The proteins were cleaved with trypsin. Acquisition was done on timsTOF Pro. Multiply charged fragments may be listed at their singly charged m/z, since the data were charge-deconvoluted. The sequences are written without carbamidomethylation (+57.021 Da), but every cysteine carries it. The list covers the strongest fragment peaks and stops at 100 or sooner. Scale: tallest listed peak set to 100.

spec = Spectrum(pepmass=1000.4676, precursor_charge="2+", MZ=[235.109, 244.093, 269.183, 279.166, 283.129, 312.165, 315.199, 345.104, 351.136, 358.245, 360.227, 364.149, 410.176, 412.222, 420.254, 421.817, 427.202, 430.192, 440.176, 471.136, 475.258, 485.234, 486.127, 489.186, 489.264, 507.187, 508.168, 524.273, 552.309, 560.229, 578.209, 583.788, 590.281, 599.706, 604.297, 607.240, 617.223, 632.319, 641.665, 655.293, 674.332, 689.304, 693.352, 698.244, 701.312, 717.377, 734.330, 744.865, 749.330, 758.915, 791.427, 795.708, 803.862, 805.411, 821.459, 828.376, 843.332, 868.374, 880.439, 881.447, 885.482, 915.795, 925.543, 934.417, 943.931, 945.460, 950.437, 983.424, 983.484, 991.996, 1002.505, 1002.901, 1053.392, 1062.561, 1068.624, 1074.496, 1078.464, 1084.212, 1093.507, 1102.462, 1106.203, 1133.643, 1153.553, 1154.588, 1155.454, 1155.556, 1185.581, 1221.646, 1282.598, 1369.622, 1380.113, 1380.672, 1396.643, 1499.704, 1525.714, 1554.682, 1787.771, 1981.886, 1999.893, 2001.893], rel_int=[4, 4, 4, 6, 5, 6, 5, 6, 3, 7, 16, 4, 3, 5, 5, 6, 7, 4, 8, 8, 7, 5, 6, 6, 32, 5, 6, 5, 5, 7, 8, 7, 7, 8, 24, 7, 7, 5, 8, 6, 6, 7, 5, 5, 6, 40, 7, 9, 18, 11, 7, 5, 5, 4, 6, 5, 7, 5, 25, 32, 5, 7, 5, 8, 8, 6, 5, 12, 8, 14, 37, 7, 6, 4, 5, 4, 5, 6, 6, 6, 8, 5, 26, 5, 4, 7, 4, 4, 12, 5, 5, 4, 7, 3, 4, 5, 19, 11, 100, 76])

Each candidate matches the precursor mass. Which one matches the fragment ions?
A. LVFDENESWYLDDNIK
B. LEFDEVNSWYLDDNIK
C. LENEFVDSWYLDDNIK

A: LVFDENESWYLDDNIK. Match counts for b and y ions: 12 for A, 8 for B and 8 for C.

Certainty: almost certain, 99%
Assigned peaks: 489.264 = y4; 717.377 = y6; 880.439 = y7; 1153.553 = y9; 1282.598 = y10; 1787.771 = y14; 943.931 = y15^2+; 360.227 = b3; 475.258 = b4; 604.297 = b5; 934.417 = b8; 1396.643 = b11; 701.312 = b6-NH3; 345.104 = int. DDN